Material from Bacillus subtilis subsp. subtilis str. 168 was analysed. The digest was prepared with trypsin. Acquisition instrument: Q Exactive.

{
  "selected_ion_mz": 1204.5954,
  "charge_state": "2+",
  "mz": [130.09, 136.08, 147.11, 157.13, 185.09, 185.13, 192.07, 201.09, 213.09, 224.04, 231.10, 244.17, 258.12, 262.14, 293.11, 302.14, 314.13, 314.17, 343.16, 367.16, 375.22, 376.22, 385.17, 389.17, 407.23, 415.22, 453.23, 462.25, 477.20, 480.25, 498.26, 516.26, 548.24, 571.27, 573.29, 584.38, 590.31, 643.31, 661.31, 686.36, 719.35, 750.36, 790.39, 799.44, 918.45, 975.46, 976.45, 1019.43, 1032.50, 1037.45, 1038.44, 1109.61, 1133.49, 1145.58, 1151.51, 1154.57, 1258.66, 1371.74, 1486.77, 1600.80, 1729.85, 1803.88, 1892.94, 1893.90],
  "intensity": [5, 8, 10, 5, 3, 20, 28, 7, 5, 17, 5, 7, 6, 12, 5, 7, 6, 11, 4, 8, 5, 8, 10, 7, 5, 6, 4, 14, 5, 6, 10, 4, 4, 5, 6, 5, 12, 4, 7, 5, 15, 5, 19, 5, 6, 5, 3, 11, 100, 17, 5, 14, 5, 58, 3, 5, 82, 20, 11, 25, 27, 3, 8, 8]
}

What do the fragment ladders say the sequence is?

Precursor (2+) at m/z 1204.5954: neutral mass 2407.176 Da.

Series: y; read from: C-terminus; start: water plus a proton (19.018):
y1 147.11: +128.09 = K
y2 262.14: +115.03 = D
y3 375.22: +113.08 = L/I
y4 462.25: +87.03 = S
y5 590.31: +128.06 = Q
y6 719.35: +129.04 = E
y7 790.39: +71.04 = A
y8 918.45: +128.06 = Q
y9 1032.50: +114.05 = N
y10 1145.58: +113.08 = L/I
y11 1258.66: +113.08 = L/I
y12 1371.74: +113.08 = L/I
y13 1486.77: +115.03 = D
y14 1600.80: +114.03 = N
y15 1729.85: +129.05 = E
From the final y ion to the whole peptide (MH+): 678.33 = residues left unassigned

Stepping through the b ions from the N-terminus, beginning from a proton (1.007):
b2 185.13: +184.12 = maybe A + L/I; order not shown
b3 314.17: +129.04 = E
b4 415.22: +101.05 = T
b5 516.26: +101.04 = T
b(n) 1037.45: +521.19 = residues left unassigned

Across the two ladders, b 516.26 to the complement of y 1729.85: 163.08 = Y

Combined: <gap 184.12>ETTYENDLLLNQAEQSLDK. These steps give only the mass of each gap. Read L as L or I.

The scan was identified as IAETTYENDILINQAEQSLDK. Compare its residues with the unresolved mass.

184.12: IA, 184.121 by calculation
Peptide mass: 2407.175 Da (calculated).

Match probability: 99%
Matched peaks:
1032.50	y9+
1258.66	y11+
1145.58	y10+
1729.85	y15+
1600.80	y14+
185.13	b2+
1371.74	y12+
790.39	y7+
1037.45	b9+
719.35	y6+
462.25	y4+
262.14	y2+
590.31	y5+
314.17	b3+
1019.43	b9-H2O+
1486.77	y13+
498.26	b5-H2O+
147.11	y1+
136.08	immonium Y
1892.94	y16+
661.31	b6-H2O+
201.09	AE internal
302.14	AET internal
573.29	y10++
415.22	b4+
918.45	y8+
293.11	YE internal
130.09	y1-NH3+
157.13	a2+
1133.49	b10-NH3+
213.09	ET-H2O internal
375.22	y3+
231.10	ET internal
343.16	NDI internal
516.26	b5+